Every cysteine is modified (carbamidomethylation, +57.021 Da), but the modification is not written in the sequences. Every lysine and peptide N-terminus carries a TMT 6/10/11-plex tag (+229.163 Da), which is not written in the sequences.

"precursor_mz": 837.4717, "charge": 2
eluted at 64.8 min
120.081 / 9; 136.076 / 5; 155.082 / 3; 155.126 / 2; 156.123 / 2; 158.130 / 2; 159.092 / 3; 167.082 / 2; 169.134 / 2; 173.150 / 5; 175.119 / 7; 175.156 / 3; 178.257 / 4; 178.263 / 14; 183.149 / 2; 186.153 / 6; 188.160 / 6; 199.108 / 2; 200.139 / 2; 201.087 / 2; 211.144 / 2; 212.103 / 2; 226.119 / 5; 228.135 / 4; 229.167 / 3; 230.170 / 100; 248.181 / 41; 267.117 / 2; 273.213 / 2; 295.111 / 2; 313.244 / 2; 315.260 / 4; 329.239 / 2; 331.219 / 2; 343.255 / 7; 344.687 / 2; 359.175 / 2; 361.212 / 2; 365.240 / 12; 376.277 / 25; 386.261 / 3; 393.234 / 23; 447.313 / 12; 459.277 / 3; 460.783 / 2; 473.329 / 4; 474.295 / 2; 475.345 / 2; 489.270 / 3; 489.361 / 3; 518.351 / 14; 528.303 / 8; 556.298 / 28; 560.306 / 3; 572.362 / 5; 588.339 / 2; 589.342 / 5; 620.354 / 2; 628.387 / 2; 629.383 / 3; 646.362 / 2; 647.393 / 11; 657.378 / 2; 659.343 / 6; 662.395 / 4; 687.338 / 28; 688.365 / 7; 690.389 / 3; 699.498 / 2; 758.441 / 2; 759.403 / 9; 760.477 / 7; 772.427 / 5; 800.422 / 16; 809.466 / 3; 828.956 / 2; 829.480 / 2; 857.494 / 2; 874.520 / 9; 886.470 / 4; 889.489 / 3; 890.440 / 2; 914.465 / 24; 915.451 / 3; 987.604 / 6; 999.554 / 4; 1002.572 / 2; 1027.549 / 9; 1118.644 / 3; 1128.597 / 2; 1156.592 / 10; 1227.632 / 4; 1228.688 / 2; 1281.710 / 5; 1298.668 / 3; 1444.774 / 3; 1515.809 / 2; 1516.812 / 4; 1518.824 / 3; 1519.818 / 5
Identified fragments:
136.076	imm(Y)
200.139	internal LN-CO
201.087	internal EA
228.135	internal LN
230.170	intact tag
267.117	internal YM-CO
295.111	internal YM
359.175	internal MLN
365.240	a1
376.277	y1
393.234	b1
447.313	y2
518.351	y3
528.303	a2
556.298	b2
629.383	y4-H2O
647.393	y4
659.343	a3
687.338	b3
760.477	y5
772.427	a4
800.422	b4
828.956	precursor-NH3^2+
857.494	y6-NH3
874.520	y6
886.470	a5
914.465	b5
987.604	y7
999.554	a6
1027.549	b6
1118.644	y8
1128.597	a7
1156.592	b7
1227.632	b8
1281.710	y9
1298.668	b9
Putative peptide: YYMLNIEAAK - 99%
Elemental formula: C72[13C]8H126N14[15N]2O20S | Precursor mass error: +1.5 ppm | Matched intensity: 62% | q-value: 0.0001

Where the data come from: Taxon: Cricetulus griseus. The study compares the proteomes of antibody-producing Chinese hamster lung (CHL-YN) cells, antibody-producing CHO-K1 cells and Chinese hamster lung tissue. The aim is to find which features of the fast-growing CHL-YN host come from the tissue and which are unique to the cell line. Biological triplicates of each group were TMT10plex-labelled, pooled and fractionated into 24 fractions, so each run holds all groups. RIPA lysis, DTT/iodoacetamide, SP3 cleanup, on-bead trypsin digestion, TMT10plex labelling, pooling, basic reversed-phase fractionation into 24 fractions; nanoLC C18 90 min gradient, Orbitrap Fusion Lumos, data-dependent top-15 HCD MS2. The sample: tmt channels: CHO-K1-IgG cells, CHL-YN-IgG cells, lung tissue (triplicates); fraction: 24. Digestion protease: trypsin. Spectra from Orbitrap Fusion Lumos, fragmentation method HCD.